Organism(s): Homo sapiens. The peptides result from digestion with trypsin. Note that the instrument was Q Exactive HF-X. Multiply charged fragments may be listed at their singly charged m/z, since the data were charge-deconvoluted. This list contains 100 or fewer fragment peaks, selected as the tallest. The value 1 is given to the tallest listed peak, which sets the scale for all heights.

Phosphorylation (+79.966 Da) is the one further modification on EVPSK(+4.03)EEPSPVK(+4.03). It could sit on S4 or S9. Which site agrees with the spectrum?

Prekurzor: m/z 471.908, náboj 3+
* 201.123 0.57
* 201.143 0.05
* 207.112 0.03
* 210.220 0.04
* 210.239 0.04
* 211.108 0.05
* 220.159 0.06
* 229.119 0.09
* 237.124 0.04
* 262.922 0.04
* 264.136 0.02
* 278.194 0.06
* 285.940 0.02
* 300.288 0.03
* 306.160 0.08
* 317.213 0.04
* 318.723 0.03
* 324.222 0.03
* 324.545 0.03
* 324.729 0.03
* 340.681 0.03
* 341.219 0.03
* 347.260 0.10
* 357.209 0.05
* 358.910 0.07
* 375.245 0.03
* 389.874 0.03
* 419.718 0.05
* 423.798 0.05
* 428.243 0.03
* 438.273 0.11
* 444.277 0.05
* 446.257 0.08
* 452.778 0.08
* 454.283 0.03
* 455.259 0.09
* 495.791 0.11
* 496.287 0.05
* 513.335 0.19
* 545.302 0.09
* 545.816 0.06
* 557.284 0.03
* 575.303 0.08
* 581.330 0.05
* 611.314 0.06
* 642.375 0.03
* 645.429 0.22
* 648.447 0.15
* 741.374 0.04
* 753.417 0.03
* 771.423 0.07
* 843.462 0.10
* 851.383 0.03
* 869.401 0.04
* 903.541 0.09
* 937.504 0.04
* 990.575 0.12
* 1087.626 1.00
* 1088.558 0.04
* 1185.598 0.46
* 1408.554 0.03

Putting the modification on S9 matches y5++ at 306.160, y5+ at 611.314 and y7+ at 869.401; putting it on S4 does not. Site assignment: S9 (EVPSK(+4.03)EEPS(+79.97)PVK(+4.03)).

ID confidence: 99%
Peak identities: 347.260: y3+, 611.314: y5+, 306.160: y5++, 869.401: y7+, 1088.558: y9+, 1185.598: y10+, 229.119: b2+, 513.335: y5-H3PO4+, 642.375: y6-H3PO4+, 771.423: y7-H3PO4+, 851.383: y7-H2O+, 903.541: y8-H3PO4+, 990.575: y9-H3PO4+, 495.791: y9-H3PO4++, 1087.626: y10-H3PO4+, 211.108: b2-H2O+, 201.123: a2+, 220.159: internal-SK(+4.03), 317.213: internal-PSK(+4.03), 446.257: internal-PSK(+4.03)E, 575.303: internal-PSK(+4.03)EE, 496.287: y9-H3PO4++ isotope